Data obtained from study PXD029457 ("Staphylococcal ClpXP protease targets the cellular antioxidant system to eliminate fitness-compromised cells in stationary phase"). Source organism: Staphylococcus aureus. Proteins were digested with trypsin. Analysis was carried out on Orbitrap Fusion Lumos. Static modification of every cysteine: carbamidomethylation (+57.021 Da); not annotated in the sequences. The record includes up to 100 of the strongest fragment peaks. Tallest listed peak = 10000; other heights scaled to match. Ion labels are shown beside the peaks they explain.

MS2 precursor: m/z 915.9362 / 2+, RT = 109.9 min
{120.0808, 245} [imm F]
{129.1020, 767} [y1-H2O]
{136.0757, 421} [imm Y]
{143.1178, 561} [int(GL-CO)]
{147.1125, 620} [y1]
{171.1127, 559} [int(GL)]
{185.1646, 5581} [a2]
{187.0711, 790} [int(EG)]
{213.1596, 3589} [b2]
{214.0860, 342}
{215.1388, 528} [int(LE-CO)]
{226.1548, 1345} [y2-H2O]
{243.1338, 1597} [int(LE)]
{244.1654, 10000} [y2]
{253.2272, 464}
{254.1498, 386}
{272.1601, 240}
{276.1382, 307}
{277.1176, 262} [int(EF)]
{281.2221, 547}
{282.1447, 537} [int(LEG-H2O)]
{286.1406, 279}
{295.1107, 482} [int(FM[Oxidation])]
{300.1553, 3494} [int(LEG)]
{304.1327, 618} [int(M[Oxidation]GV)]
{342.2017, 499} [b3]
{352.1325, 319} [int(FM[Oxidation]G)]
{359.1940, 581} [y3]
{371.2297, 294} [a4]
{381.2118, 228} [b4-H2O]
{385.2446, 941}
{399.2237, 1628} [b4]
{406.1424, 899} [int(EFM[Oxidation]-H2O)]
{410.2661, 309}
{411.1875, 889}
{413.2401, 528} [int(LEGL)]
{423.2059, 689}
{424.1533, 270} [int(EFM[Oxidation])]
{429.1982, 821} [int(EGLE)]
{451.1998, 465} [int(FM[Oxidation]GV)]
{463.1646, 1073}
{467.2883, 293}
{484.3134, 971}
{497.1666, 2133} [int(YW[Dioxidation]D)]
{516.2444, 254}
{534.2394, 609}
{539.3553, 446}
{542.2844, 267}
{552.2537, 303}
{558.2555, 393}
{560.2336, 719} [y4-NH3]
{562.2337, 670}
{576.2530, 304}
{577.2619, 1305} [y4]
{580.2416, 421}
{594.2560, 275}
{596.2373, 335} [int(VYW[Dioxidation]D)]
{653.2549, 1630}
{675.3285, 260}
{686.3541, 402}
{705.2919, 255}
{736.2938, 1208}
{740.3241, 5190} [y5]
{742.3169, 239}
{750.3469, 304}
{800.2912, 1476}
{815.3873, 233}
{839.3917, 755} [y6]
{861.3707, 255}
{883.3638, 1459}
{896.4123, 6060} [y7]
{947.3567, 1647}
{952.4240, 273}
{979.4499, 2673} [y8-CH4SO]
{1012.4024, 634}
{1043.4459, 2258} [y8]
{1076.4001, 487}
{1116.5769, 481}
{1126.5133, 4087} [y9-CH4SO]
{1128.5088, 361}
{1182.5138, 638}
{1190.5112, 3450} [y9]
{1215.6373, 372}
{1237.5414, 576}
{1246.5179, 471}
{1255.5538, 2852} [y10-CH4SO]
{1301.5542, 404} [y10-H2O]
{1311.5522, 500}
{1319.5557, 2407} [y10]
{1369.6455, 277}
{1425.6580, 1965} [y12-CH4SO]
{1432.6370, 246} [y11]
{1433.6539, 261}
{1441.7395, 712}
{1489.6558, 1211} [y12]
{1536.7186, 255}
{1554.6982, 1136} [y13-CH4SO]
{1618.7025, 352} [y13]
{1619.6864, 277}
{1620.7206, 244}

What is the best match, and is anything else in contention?
VLEGLEFM[Oxidation]GVYW[Dioxidation]DPK (confidence 0.90)

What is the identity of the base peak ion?
m/z 244.1654 represents y2, namely the last 2 residues (PK), charge 1+.